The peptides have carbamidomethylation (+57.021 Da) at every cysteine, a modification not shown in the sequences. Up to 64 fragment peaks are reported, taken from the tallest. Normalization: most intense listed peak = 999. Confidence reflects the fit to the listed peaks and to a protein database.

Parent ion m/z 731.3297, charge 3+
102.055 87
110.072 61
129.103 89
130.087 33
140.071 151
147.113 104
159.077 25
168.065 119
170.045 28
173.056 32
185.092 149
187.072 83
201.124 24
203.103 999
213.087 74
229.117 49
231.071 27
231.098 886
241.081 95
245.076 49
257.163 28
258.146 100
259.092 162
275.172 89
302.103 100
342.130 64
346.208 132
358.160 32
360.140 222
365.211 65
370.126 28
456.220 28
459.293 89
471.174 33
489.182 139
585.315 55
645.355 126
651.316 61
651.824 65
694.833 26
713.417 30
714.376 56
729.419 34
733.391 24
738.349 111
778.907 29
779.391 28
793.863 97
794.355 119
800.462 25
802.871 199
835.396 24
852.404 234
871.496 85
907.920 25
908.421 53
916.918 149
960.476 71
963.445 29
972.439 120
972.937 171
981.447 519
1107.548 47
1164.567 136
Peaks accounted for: imm. E = 102.055; imm. H = 110.072; y1-H2O+ = 129.103; y1-NH3+ = 130.087; y1+ = 147.113; int GE-CO = 159.077; int GE = 187.072; int EV-CO = 201.124; a2+ = 203.103; b2-H2O+ = 213.087; int EV = 229.117; b2+ = 231.098; int EE-H2O = 241.081; y2-H2O+ = 257.163; y2-NH3+ = 258.146; int EE = 259.092; y2+ = 275.172; b3-H2O+ = 342.130; y3+ = 346.208; int EEV = 358.160; b3+ = 360.140; y4+ = 459.293; b4-H2O+ = 471.174; b4+ = 489.182; y6+ = 645.355; y12++ = 651.316; y13++ = 694.833; y7-H2O+ = 714.376; y14++ = 738.349; y15-H2O++ = 793.863; y15-NH3++ = 794.355; y15++ = 802.871; y16++ = 852.404; y17-H2O++ = 907.920; y17-H2O++ M+1 = 908.421; y17++ = 916.918; y9+ = 960.476; y18-H2O++ = 972.439; y18-NH3++ = 972.937; y18++ = 981.447; y10+ = 1107.548; y11+ = 1164.567
Sequence: TEEEVESSHGFNNSGELAQK
Certainty: very high
Precursor mass error: +0.3 ppm
Neutral mass: 2190.967 Da
Residues whose order the peaks leave open: T1-E2, N12-S14, G15-E16

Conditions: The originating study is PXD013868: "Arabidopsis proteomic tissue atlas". The biological source of the sample is Arabidopsis thaliana. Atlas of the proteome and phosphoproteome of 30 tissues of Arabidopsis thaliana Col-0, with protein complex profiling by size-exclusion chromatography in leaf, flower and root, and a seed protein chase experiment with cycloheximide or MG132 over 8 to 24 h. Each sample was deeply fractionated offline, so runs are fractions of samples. Sample conditions: strain: Columbia-0; genotype: wild type. The protease here was trypsin. The mass spectrometer used was Q Exactive HF, with HCD as the fragmentation method.